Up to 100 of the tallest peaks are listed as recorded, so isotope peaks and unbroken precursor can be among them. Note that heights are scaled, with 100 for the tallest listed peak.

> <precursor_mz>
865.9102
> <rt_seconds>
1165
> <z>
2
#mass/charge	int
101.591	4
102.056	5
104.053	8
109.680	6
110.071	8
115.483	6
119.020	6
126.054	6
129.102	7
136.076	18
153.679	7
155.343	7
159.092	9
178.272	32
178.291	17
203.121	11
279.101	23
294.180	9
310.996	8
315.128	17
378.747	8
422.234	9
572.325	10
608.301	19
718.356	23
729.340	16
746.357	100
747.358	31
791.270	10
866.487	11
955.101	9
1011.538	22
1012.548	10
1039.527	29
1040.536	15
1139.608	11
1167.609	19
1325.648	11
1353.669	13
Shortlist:
1. RPQYSNPPVQGEVME, probability 0.90
Monoisotopic mass: 1729.8094 Da
Precursor mass error: -2.0 ppm
Cleavages seen: 5 of 14
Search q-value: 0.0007
Protein's organism: Homo sapiens
Cleavage: one end was not made by the enzyme
Matched peaks: b6+ at 746.36, b6+ isotope at 747.36, b9+ at 1039.53, b13-NH3++ at 718.36, y2+ at 279.10, a9+ at 1011.54, b10+ at 1167.61, internal-PPVQGE at 608.30, imm. Y at 136.08, internal-QGE at 315.13, b6-NH3+ at 729.34, b9+ isotope at 1040.54, b12+ at 1353.67, a9+ isotope at 1012.55, internal-PPV at 294.18, imm. M at 104.05, imm. E at 102.06

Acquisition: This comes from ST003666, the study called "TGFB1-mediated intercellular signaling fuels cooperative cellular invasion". Sample source (organism): Homo sapiens. Recorded for this sample: material: conditioned medium; strain: leader subpopulation. Digestion protease: trypsin. Acquired on Thermo Orbitrap Fusion Lumos Tribrid with HCD.